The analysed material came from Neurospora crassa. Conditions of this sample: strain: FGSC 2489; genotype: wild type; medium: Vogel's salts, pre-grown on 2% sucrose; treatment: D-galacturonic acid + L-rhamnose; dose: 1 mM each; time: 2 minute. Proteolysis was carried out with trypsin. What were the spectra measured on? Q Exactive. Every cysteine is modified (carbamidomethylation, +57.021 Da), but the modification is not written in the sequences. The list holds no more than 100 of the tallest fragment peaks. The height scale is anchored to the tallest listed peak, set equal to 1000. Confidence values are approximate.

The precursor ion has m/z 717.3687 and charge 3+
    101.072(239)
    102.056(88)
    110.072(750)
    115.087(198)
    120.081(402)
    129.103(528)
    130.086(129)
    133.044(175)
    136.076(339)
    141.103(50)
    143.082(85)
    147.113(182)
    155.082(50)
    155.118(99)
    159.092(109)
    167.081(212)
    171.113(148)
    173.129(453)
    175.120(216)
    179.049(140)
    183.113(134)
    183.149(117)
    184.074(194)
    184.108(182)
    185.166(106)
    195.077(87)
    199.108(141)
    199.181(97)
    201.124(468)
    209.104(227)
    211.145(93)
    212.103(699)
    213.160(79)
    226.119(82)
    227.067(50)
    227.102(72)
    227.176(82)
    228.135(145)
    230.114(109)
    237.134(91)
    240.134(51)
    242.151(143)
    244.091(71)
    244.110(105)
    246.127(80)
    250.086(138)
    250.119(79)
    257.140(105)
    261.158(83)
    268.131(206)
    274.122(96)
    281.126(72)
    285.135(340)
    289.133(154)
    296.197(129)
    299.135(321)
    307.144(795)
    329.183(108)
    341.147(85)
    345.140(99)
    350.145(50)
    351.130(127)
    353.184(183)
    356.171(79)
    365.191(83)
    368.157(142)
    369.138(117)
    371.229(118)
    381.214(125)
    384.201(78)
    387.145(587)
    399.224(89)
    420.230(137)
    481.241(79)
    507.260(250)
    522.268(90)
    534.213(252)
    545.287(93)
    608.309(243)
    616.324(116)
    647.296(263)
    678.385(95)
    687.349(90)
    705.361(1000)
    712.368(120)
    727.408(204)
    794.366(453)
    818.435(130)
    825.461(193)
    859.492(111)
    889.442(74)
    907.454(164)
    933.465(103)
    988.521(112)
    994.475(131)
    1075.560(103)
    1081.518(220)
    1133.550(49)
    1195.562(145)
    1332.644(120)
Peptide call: LSLQVHFYTQDLPTSICK - almost certain, 99%
Chemical formula: C97H152N24O29S | Monoisotopic mass: 2149.0878 Da | Mass error: -1.6 ppm | Cleavages seen: 13 of 17 | Residues whose order the peaks leave open: L1-S2, L3-H6
Interpreted peaks:
  147.113 y1
  307.144 y2
  420.230 y3
  507.260 y4
  608.309 y5
  705.361 y6
  353.184 y6²⁺
  818.435 y7
  933.465 y8
  201.124 b2
  678.385 b6
  825.461 b7
  988.521 b8
  545.287 b9²⁺
  1332.644 b11
  129.103 y1-H2O
  130.086 y1-NH3
  289.133 y2-H2O
  687.349 y6-H2O
  522.268 y9-H2O²⁺
  183.113 b2-H2O
  296.197 b3-H2O
  173.129 a2
  329.183 int. SLQ
  345.140 int. TQD
  365.191 int. QVH
  384.201 int. VHF
  399.224 int. LPTS
  101.072 imm(Q)
  110.072 imm(H)
  120.081 imm(F)
  133.044 imm(C(cam))
  136.076 imm(Y)